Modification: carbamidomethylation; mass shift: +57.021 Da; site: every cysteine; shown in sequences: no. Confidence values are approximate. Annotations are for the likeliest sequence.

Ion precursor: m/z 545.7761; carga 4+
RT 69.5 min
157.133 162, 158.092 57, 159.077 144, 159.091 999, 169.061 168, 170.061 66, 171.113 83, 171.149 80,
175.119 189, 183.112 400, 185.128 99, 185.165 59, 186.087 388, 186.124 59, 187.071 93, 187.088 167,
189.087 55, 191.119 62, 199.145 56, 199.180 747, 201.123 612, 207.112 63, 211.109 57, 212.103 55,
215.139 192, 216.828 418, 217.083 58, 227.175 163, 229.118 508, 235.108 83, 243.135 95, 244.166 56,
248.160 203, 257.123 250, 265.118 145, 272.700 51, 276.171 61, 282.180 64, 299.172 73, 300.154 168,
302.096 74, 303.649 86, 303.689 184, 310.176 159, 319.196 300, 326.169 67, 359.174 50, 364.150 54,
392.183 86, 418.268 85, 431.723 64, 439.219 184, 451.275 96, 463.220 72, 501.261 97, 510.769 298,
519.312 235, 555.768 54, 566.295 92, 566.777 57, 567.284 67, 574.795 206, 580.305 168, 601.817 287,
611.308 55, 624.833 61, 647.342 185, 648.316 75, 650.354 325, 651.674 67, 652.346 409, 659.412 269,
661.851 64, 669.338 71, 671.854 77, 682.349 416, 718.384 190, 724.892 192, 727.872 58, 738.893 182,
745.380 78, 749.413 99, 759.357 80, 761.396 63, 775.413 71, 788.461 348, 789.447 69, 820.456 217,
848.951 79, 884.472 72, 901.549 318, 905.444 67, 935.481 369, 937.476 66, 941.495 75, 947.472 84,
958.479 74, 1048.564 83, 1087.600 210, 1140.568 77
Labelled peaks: 272.700 is y4(2+), 659.412 is y5, 788.461 is y6, 901.549 is y7, 451.275 is y7(2+), 1087.600 is y9, 601.817 is y10(2+), 652.346 is y11(2+), 745.380 is y12(2+), 229.118 is b2, 211.109 is b2-H2O, 310.176 is b3-H2O, 439.219 is b4-H2O, 201.123 is a2, 300.154 is GEL internal, 302.096 is DGE internal, 364.150 is EYA internal, 392.183 is VEY internal, 463.220 is VEYA internal, 159.091 is W immonium
Candidate peptides:
1. EVVEYAWTDGELEDLRKK - 0.99
Formula: C97H150N24O33; Calculated monoisotopic mass: 2179.0797 Da; Intensity explained: 32%; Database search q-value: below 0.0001; Residues whose order the peaks leave open: E1-V2, V3-A6, G10-E11, L15-K18

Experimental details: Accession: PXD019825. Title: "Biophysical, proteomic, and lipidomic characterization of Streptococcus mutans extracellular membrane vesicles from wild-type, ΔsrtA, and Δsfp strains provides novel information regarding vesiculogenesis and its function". Sample from Streptococcus mutans serotype C. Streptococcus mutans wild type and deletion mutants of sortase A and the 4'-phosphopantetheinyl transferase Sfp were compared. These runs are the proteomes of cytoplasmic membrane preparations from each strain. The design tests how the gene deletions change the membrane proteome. Experimental condition: material: cytoplasmic membrane; medium: Terleckyj defined medium; genotype: wild type. The protein sample was treated with trypsin for digestion. Spectra from Q Exactive HF.